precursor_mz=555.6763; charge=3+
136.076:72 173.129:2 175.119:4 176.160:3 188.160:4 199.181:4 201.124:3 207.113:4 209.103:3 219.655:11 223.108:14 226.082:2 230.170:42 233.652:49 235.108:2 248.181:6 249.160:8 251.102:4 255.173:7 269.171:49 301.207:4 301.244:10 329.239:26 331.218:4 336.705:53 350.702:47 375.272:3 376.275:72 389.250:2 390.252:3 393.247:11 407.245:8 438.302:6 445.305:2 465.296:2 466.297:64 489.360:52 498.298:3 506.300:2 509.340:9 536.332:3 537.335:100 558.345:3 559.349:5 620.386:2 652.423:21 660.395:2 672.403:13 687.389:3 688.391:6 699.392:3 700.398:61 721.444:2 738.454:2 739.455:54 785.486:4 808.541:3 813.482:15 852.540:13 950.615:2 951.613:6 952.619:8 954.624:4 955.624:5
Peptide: [+229.1629]-VHAYIISYLK[+229.1629]
Match confidence: confident
Modifications: a TMT 6/10/11-plex tag on the N-terminus and a TMT 6/10/11-plex tag on K10; Chemical formula: C75[13C]8H131N15[15N]2O18; Calculated mass: 1664.0067 Da; Cleavages seen: 9 of 9; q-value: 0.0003; Stretches of unproven order: none
Peak assignments:
ion	m/z
imm Y	136.076
internal-IS-CO	173.129
internal-IS	201.124
internal-AY-CO	207.113
internal-HA	209.103
internal-SY-CO	223.108
cleaved tag	230.170
b2(2+)	233.652
internal-AY	235.108
internal-SY	251.102
b3(2+)	269.171
a1	301.244
b1	329.239
b4(2+)	350.702
y1	376.275
b5(2+)	407.245
a2	438.302
b2	466.297
y2	489.360
b7-H2O(2+)	498.298
a3	509.340
b3	537.335
y3	652.423
a4	672.403
b4	700.398
y4-H2O	721.444
y4	739.455
a5	785.486
b5	813.482
y5	852.540

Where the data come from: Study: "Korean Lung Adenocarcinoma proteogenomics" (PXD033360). Organism: Homo sapiens. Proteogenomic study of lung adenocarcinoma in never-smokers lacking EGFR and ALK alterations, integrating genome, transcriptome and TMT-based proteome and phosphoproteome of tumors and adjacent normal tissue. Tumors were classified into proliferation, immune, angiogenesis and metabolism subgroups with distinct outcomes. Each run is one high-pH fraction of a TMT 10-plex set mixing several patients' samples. Sample details: material: lung tissue; clinical group: never-smoker lung adenocarcinoma without EGFR or ALK alteration; extract: tryptic peptides, high-pH reversed-phase fraction, global proteome; fraction: 6. The proteins had been digested by trypsin. The spectra come from Q Exactive, and fragmentation was by HCD.